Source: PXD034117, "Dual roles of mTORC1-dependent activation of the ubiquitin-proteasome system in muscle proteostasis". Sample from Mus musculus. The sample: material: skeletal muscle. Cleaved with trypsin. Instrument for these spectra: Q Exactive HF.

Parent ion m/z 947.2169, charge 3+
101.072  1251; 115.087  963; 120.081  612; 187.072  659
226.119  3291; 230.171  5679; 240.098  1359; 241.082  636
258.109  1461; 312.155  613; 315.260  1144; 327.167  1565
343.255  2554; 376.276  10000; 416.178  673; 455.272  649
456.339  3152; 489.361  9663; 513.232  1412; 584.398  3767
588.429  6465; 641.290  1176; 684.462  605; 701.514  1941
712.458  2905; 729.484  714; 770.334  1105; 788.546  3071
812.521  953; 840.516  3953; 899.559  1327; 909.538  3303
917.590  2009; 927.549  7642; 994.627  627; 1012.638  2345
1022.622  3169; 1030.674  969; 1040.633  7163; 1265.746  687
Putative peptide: [TMT6plex]-LLQQQSLPQTGEQELESLVLK[TMT6plex] (99%)
Mods: a TMT 6/10/11-plex tag on the N-terminus and a TMT 6/10/11-plex tag on K21
Molecular formula: C120[13C]8H217N29[15N]2O40
Theoretical neutral mass: 2838.6108 Da
Bond coverage: 15 of 20
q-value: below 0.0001
Organism: Mus musculus
Measured neutral mass: 2838.629 Da
Residues the ladder does not order: P8-Q9, T10-E14
Assigned peaks: imm(Q) at 101.07, internal GE at 187.07, internal PQ at 226.12, intact tag at 230.17, internal EQ-H2O at 240.10, internal EQ at 258.11, a1 at 315.26, internal PQT at 327.17, b1 at 343.26, y1 at 376.28, internal QTGE at 416.18, b2 at 456.34, y2 at 489.36, internal PQTGE at 513.23, b3 at 584.40, y3 at 588.43, internal PQTGEQ at 641.29, a4 at 684.46, y4 at 701.51, b4 at 712.46, y5 at 788.55, a5 at 812.52, b5 at 840.52, a6 at 899.56, b6-H2O at 909.54, y6 at 917.59, b6 at 927.55, a7 at 1012.64, b7-H2O at 1022.62, y7 at 1030.67, b7 at 1040.63, b9 at 1265.75